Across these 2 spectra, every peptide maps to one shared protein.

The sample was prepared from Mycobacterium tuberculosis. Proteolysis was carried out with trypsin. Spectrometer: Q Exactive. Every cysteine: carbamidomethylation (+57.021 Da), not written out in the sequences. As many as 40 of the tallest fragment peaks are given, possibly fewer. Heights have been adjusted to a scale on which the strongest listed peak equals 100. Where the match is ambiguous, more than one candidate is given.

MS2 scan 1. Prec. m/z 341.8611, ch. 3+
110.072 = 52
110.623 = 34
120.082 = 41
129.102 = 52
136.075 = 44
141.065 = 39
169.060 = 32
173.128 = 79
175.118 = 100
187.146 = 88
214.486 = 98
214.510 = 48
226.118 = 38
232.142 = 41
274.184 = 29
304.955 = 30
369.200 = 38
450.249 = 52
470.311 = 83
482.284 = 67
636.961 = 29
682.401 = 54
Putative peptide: ANGVSLLHGR (very high)
What each peak is:
y1: 175.118
y2: 232.142
y3: 369.200
y4: 482.284
y6: 682.401
b2-NH3: 169.060
Imm-H: 110.072

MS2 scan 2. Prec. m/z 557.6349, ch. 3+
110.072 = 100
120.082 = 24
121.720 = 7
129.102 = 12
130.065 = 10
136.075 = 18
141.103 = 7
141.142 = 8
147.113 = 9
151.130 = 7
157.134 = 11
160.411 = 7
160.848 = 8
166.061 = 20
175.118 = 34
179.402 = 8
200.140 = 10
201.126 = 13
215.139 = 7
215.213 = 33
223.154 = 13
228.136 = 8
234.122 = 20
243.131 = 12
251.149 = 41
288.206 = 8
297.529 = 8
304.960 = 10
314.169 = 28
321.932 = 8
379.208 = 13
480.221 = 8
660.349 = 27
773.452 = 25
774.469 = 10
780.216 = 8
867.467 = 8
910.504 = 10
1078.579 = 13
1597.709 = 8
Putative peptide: LHQVDPAHLWWIR (very high)
What each peak is:
y1: 175.118
y2: 288.206
y4: 660.349
y5: 773.452
y6: 910.504
y8: 1078.579
b2: 251.149
b3: 379.208
a2: 223.154
internal QV-CO: 200.140
internal QV: 228.136
internal HQVD: 480.221
Imm-H: 110.072

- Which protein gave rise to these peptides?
  Glycogen phosphorylase (glgP, P9WMW1).

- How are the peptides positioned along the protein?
  ANGVSLLHGR (389-398), LHQVDPAHLWWIR (457-469).

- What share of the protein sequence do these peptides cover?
  They account for 23 of the protein's 863 residues (3%).